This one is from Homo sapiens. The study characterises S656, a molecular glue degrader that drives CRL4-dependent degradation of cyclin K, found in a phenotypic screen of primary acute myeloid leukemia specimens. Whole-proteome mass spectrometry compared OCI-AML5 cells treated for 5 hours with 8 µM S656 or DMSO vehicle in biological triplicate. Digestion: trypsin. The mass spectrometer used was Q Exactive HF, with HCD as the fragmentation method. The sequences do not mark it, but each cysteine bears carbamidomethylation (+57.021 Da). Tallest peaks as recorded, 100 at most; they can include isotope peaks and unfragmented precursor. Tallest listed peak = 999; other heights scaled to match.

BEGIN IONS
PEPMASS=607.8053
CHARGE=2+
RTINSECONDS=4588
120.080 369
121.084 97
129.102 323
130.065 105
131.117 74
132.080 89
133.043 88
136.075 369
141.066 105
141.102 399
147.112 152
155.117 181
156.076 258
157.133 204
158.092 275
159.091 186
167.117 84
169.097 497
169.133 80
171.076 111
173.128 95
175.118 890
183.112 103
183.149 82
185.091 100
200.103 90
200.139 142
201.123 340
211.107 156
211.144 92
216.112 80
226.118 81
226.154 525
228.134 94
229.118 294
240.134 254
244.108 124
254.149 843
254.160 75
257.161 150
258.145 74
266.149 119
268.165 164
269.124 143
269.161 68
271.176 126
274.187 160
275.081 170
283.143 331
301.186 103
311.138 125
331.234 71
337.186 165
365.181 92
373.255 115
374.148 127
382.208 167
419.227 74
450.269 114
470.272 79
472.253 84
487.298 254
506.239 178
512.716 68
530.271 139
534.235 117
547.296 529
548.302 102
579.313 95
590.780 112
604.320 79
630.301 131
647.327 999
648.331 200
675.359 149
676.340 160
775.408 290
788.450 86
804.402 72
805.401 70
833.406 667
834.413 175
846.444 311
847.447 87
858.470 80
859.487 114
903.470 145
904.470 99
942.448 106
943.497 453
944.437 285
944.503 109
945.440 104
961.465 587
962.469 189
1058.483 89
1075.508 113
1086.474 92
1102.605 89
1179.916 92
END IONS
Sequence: [Delta:H(2)C(2)]-LNQWCNVVR
Estimated confidence: 0.85
Next best: anything else (0.15)
Calculated monoisotopic mass: 1213.6026 Da | From protein: Bifunctional glutamate/proline--tRNA ligase (EPRS1, P07814) | Protein positions: 1144-1152 | Organism: Homo sapiens | Order taken from the database: none
Marked peaks: 175.118 y1; 274.187 y2; 373.255 y3; 487.298 y4; 647.327 y5; 833.406 y6; 961.465 y7; 1075.508 y8; 254.149 b2; 382.208 b3; 158.092 y1-NH3; 257.161 y2-NH3; 470.272 y4-NH3; 630.301 y5-NH3; 944.437 y7-NH3; 1058.483 y8-NH3; 365.181 b3-NH3; 226.154 a2; 374.148 CNV internal; 133.043 immonium C(cam); 159.091 immonium W; 648.331 y5 13C; 834.413 y6 13C; 945.440 y7-NH3 13C; 962.469 y7 13C